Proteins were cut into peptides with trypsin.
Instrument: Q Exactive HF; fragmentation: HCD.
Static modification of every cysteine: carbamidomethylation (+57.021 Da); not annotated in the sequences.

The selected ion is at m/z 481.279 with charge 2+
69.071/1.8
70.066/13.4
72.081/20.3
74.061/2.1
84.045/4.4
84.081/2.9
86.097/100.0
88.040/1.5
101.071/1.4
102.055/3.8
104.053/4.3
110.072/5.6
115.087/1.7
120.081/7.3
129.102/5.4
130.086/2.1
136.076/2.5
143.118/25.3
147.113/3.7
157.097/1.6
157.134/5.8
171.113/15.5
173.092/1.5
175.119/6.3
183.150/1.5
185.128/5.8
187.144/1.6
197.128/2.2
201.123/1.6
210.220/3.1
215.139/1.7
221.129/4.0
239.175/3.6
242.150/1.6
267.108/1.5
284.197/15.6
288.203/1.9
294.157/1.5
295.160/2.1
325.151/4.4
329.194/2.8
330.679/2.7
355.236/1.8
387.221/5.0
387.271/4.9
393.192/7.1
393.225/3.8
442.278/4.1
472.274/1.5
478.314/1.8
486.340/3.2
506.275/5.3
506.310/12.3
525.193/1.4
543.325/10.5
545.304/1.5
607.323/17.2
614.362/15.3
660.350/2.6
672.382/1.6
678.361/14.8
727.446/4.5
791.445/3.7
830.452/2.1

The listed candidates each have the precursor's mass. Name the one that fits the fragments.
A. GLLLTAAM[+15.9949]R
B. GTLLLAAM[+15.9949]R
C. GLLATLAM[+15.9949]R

Option C.

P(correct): 99%
Peaks accounted for: y1 (175.119), y3 (393.192), y4 (506.275), y5 (607.323), y6 (678.361), y7 (791.445), b2 (171.113), b3 (284.197), b4 (355.236), y3-CH4SO (329.194), y4-CH4SO (442.278), y5-CH4SO (543.325), y5-H2O++ (295.160), y6-CH4SO (614.362), y6-H2O (660.350), y6-H2O++ (330.679), y7-CH4SO (727.446), y7-H2O++ (387.221), a2 (143.118), prec-H2O++ (472.274), int(LA-CO) (157.134), int(AT) (173.092), int(LA) (185.128), int(TL-CO) (187.144), int(TL-H2O) (197.128), int(TL) (215.139), immonium T (74.061), immonium L/I (86.097), immonium M (104.053)